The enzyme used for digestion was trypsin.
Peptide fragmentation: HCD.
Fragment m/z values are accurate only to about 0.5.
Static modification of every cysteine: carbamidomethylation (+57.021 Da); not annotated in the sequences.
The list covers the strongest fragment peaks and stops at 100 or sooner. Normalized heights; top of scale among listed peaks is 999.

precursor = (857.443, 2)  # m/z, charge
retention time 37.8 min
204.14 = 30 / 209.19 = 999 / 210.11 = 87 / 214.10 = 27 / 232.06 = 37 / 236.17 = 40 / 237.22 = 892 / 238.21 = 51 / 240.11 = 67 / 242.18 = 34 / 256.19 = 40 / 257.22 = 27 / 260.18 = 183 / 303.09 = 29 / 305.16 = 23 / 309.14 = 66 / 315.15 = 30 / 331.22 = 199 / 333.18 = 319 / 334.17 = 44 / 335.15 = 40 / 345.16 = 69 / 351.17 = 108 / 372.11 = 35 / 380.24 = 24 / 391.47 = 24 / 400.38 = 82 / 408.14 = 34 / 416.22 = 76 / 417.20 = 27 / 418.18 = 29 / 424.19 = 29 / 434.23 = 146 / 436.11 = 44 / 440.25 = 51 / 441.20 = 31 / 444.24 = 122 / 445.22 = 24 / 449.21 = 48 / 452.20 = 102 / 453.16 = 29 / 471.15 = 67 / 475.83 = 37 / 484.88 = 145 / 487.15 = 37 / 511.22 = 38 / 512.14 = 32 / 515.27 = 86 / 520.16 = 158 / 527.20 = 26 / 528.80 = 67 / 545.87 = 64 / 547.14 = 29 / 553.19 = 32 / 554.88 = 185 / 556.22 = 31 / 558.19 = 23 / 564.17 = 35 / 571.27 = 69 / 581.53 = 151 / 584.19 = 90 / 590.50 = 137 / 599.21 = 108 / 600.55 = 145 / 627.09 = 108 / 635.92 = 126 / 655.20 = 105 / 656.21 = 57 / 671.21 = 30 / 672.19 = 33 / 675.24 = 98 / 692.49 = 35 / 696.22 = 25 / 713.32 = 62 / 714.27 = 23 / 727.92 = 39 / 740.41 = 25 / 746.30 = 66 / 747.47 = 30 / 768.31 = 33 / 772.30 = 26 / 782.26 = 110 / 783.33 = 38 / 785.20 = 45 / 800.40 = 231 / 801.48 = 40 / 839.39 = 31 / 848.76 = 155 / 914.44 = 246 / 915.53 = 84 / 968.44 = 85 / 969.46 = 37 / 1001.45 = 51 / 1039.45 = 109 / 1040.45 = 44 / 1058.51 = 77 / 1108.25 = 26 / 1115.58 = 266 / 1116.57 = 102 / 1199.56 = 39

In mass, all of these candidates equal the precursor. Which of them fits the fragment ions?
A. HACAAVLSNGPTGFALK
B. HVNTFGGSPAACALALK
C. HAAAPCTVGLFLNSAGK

Answer: B (HVNTFGGSPAACALALK). Matching the b and y ions to the spectrum gives 11 for A, 29 for B and 4 for C.

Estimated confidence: 99%
Assigned peaks:
mz,ion
209.19,a2
237.22,b2
333.18,b3-H2O
1115.58,y12
914.44,y9
800.40,b8
331.22,y3
260.18,y2
434.23,b4-H2O
484.88,b10^2+
635.92,b13^2+
444.24,y4
782.26,b8-H2O
1039.45,b11
599.21,b5
351.17,b3
452.20,b4
1116.57,y12 13C
675.24,y6
515.27,y5
968.44,b10
915.53,y9 13C
1058.51,y11
571.27,a5
713.32,b7
1001.45,y10
801.48,b8 13C
1199.56,b12
969.46,b10 13C
242.18,y2-H2O
453.16,b4 13C
424.19,a4
696.22,b7-NH3
445.22,y4 13C
714.27,b7 13C